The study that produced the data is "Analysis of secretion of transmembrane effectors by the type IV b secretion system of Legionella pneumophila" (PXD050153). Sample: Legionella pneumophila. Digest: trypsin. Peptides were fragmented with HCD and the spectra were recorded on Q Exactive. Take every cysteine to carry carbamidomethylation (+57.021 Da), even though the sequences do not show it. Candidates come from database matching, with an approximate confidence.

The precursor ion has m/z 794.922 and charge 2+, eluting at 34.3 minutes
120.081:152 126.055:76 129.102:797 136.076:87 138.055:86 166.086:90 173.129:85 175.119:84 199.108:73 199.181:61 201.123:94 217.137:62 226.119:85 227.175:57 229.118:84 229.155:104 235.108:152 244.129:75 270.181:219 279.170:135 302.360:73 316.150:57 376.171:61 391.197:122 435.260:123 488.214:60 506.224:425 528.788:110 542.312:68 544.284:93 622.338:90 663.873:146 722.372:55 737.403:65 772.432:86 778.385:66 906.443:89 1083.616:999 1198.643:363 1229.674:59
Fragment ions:
y1+ +R: 175.119
y6+: 772.432
y9+ +PTL: 1083.616
y9++: 542.312
y10+ +D: 1198.643
y11++ +K: 663.873
y12++ +F: 737.403
b3+ +DFK: 391.197
b4+ +D: 506.224
b4-H2O+: 488.214
a2+: 235.108
internal PT: 199.108
internal LI-CO: 199.181
internal LI: 227.175
internal KD: 244.129
imm F: 120.081
Assignment: DFKDPTLNQLIER
Confidence: confident
Matched intensity: 51% | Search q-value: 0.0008 | Neutral mass: 1587.829 Da